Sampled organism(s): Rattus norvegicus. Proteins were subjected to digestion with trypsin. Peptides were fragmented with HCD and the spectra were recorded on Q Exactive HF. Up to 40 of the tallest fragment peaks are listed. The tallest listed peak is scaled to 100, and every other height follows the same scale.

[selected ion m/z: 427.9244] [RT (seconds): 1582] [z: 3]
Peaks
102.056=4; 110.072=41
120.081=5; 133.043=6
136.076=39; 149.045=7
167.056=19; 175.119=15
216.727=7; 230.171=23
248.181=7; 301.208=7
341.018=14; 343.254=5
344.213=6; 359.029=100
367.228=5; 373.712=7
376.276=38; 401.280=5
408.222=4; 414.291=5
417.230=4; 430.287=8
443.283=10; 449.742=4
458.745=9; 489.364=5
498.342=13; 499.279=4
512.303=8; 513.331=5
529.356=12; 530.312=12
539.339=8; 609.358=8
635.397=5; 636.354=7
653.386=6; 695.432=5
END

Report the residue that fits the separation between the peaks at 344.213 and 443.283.
For a gap of 99.070, the match is valine (V), with residue mass 99.068.

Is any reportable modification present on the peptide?
Yes, the peptide is modified: a TMT 6/10/11-plex tag on the N-terminus and a TMT 6/10/11-plex tag on K7.

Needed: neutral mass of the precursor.
M = (m/z − 1.00728) × 3 = 1280.751 Da.

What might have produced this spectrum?
[TMT6plex]-NVSVNYK[TMT6plex]
Certainty: 0.99

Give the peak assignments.
136.08 is imm(Y); 376.28 is y1; 230.17 is cleaved tag; 530.31 is b3; 443.28 is b2; 539.34 is y2; 512.30 is b3-H2O; 636.35 is y3-NH3; 344.21 is b1; 653.39 is y3

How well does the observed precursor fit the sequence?
Calculated m/z 427.9238 implies an error of +1.5 ppm.

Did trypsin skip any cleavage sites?
The peptide contains none.

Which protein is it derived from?
Sulfide:quinone oxidoreductase, mitochondrial (Sqor, A0A9K3Y7D1), residues 254 to 260; it is shared, with other genes numbering 1.

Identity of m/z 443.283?
At m/z 443.283 the ion is b2, which denotes the first 2 residues (NV), charge 1+.